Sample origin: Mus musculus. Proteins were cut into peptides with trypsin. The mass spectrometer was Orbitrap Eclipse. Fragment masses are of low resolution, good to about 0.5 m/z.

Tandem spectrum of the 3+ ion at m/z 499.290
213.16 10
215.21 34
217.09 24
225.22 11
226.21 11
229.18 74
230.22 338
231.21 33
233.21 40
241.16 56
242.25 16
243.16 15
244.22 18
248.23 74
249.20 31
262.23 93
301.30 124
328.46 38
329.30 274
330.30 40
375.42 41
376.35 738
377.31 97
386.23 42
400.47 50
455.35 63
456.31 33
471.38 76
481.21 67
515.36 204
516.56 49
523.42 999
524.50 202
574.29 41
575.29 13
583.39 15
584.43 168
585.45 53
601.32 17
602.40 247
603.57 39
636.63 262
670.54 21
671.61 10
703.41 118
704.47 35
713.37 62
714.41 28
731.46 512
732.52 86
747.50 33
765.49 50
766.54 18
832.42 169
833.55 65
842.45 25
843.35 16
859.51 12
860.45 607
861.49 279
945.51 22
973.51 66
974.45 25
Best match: [TMT6plex]-VWSEELFK[TMT6plex] 0.99
Modifications: a TMT 6/10/11-plex tag on the N-terminus and a TMT 6/10/11-plex tag on K8
Molecular formula: C66[13C]8H112N12[15N]2O18
Share of listed intensity explained: 74%
Bonds covered: 7 of 7
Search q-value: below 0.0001
Protein match: 1-phosphatidylinositol 4,5-bisphosphate phosphodiesterase beta-3 (Plcb3, P51432)
Location: 130-137
Taxon: Mus musculus
Order not fixed by the main ion series: none
Explained peaks: 523.42 [y2] | 376.35 [y1] | 860.45 [b5] | 731.46 [b4] | 861.49 [b5 isotope] | 329.30 [b1] | 636.63 [y3] | 602.40 [b3] | 515.36 [b2] | 524.50 [y2 isotope] | 584.43 [b3-H2O or y7++] | 301.30 [a1] | 703.41 [a4] | 377.31 [y1 isotope] | 262.23 [y2++] | 732.52 [b4 isotope] | 973.51 [b6] | 765.49 [y4] | 603.57 [b3 isotope] | 747.50 [y4-H2O] | 842.45 [b5-H2O] | 974.45 [b6 isotope] | 766.54 [y4 isotope] | 843.35 [b5-H2O isotope]